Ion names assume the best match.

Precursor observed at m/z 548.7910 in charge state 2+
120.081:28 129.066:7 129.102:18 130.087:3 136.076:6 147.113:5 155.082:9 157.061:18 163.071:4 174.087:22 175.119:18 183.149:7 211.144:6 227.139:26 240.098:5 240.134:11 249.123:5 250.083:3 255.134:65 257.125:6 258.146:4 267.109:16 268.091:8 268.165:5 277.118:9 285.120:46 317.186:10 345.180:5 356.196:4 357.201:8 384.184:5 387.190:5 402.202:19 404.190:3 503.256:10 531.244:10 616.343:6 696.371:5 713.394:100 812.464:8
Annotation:
- 175.119: y1 +R
- 404.190: y3 +ND
- 503.256: y4 +V
- 616.343: y5 +L
- 713.394: y6 +P
- 357.201: y6++
- 812.464: y7 +V
- 157.061: b1 +(fo)-Q
- 285.120: b2 +Q
- 384.184: b3 +V
- 696.371: y6-NH3
- 267.109: b2-H2O
- 268.091: b2-NH3
- 129.066: a1
- 257.125: a2
- 356.196: a3
- 183.149: int(PL-CO)
- 211.144: int(PL)
Best candidate: (fo)-QQVPLVNDR (confidence 0.85); alternatively another sequence or form (confidence 0.15)
PTMs: formylation on the N-terminus
Monoisotopic mass: 1095.5673 Da
Error: +0.2 ppm
Intensity explained: 50%
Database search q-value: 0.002
Neutral mass: 1095.567 Da

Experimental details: Experimental condition: organism: Undaria pinnatifida; medium: Provasoli enriched seawater; extract: acid-extracted histones, in-gel trypsin digest; method: Orbitrap Astral, data-dependent acquisition. Digestion of the proteins employed trypsin. Acquired with HCD fragmentation.